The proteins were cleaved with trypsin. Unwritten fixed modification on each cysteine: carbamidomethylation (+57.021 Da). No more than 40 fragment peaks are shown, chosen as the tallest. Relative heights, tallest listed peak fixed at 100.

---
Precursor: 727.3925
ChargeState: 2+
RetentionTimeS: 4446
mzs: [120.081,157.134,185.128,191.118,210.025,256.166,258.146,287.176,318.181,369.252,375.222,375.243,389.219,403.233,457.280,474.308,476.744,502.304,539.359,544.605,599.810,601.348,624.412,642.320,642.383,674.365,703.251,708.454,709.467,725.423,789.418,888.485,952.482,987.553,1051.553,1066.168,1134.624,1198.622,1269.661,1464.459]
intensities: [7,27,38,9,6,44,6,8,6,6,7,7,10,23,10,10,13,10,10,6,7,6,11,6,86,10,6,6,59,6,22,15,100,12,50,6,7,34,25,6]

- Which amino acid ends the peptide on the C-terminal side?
  Lysine, K.

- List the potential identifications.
    ALAFVYM[Oxidation]PGIVEK [0.99]

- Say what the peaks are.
  120.081 -> F immonium; 157.134 -> a2; 185.128 -> b2; 256.166 -> b3; 258.146 -> y2-H2O; 318.181 -> int. AFV; 375.222 -> y3; 403.233 -> b4; 474.308 -> a5; 476.744 -> y8++; 502.304 -> b5; 599.810 -> y10++; 642.383 -> y6; 725.423 -> y7-CH4SO; 789.418 -> y7; 888.485 -> y8-CH4SO; 952.482 -> y8; 987.553 -> y9-CH4SO; 1051.553 -> y9; 1134.624 -> y10-CH4SO; 1198.622 -> y10; 1269.661 -> y11

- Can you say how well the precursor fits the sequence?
  Against the calculated m/z of 727.3916, the error is +1.2 ppm.